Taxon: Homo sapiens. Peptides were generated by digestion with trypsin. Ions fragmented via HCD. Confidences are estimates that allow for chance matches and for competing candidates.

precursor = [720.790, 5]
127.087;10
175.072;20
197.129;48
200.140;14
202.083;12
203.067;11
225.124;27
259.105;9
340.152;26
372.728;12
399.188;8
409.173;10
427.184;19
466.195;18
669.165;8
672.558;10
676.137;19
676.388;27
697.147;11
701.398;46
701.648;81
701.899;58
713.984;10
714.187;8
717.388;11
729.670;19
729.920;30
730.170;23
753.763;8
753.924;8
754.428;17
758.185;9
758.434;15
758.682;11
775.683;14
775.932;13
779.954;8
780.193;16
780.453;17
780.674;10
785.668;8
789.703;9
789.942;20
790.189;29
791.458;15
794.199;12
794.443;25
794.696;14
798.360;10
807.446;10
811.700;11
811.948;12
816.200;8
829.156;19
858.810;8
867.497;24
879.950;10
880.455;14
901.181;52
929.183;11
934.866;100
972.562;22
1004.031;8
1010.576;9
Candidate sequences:
1. [-17.0265]-QIDSGSNLTTDLIVQRIITNRLEYEARNQKK [fairly high]
Formula: C154H259N47O52
Theoretical neutral mass: 3598.9067 Da
Intensity explained: 37%
Neutral mass: 3598.914 Da
Fragment ions: 372.728: y6++, 753.763: y18+++, 791.458: y19+++ +I, 829.156: y20+++ +L, 867.497: y21+++ +D, 901.181: y22+++ +T, 934.866: y23+++ +T, 972.562: y24+++ +L, 1010.576: y25+++ +N, 225.124: b2+ +[-17.0265]-QI, 340.152: b3+ +D, 427.184: b4+ +S, 798.360: b8+, 409.173: b4-H2O+, 466.195: b5-H2O+, 197.129: a2+, 399.188: a4+, 717.388: parent-NH3^5, 259.105: int GSN